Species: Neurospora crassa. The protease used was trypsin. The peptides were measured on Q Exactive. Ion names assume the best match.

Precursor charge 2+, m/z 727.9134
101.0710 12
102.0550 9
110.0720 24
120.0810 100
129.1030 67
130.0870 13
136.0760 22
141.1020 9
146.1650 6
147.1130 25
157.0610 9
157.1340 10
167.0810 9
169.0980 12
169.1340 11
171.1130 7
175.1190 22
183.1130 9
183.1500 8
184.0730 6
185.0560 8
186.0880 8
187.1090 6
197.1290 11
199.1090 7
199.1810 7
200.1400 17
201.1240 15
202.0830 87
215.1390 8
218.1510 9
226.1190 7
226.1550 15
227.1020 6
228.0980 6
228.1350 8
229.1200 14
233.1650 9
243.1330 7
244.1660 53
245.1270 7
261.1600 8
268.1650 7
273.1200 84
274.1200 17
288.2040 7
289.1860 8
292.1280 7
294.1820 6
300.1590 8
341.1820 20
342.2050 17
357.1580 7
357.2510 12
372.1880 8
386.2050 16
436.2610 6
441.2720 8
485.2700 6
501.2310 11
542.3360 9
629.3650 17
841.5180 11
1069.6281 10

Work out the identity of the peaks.
mz,ion
101.07,Q immonium
129.10,y1-H2O
130.09,y1-NH3
147.11,y1
184.07,b2-H2O
185.06,b2-NH3
202.08,b2
226.16,y2-H2O
244.17,y2
245.13,a3
273.12,b3
300.16,internal-AID
342.21,internal-IDL
357.25,y3
372.19,internal-VSGQ
386.21,b4
441.27,internal-DLLV
501.23,b5
542.34,y5
629.37,y6
841.52,y8
1069.63,y10

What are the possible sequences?
SNAIDLLVSGQLPK
Chance of being right: 99%

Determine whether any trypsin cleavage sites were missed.
Zero.